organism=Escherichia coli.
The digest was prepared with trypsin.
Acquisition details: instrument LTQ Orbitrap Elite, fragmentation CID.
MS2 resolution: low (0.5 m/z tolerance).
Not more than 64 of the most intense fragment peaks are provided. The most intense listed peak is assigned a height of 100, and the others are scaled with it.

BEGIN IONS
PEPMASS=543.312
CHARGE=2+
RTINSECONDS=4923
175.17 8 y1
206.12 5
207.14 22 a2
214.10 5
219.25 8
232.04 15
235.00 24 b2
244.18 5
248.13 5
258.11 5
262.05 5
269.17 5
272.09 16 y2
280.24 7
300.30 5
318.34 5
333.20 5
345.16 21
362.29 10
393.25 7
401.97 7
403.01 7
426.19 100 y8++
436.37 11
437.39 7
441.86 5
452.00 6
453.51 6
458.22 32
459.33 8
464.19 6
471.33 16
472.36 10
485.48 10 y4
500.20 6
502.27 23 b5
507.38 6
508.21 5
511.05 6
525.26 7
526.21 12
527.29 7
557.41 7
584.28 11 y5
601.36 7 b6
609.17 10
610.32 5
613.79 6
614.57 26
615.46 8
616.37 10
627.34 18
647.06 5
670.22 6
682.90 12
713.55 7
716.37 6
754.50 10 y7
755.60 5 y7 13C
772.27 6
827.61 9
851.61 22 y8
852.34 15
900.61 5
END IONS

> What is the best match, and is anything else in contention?
* AYPGLVNVPR: confident

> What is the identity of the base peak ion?
For m/z 426.19, the assignment is y8++: the last 8 residues (PGLVNVPR), charge 2+.